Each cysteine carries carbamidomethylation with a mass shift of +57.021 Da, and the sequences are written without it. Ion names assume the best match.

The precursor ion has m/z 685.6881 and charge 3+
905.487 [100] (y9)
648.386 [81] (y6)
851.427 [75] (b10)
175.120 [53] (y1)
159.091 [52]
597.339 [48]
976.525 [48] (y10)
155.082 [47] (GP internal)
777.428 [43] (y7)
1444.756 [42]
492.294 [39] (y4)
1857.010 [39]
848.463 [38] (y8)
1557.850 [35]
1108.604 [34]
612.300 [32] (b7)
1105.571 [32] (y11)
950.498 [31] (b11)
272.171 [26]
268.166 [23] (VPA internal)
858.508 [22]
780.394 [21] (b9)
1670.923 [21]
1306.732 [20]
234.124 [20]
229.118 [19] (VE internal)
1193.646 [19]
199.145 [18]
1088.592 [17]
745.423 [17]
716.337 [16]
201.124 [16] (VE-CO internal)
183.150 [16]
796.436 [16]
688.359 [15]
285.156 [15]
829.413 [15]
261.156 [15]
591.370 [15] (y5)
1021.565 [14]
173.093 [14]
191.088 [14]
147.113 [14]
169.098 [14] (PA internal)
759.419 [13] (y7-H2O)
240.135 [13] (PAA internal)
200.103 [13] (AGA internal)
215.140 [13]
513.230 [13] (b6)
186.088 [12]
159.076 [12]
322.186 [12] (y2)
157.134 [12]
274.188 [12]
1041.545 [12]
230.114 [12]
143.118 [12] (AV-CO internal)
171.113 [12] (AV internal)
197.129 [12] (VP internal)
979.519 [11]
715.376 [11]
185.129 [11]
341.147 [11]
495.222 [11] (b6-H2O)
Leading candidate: VGGPSDVPAAVEAGAEGVGLFR, near certain, 99%
Modifications: none
Elemental formula: C90H143N25O30
Monoisotopic mass: 2054.0433 Da
Intensity explained: 54%
Bond coverage: 14 of 21
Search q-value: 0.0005
Source protein: Phosphoenolpyruvate-protein phosphotransferase (ptsI, A0ABY3ZB37)
Protein positions: 267-288
Organism: Streptomyces rimosus
Precursor neutral mass: 2054.042 Da
Specificity: one end was not made by the enzyme

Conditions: The sample analysed here came from Streptomyces rimosus subsp. rimosus. Recorded for this sample: material: cells. Proteolysis was carried out with trypsin. For these measurements the instrument was Q Exactive HF. Processing: isotope clusters collapsed and converted to charge 1; other peaks left as measured.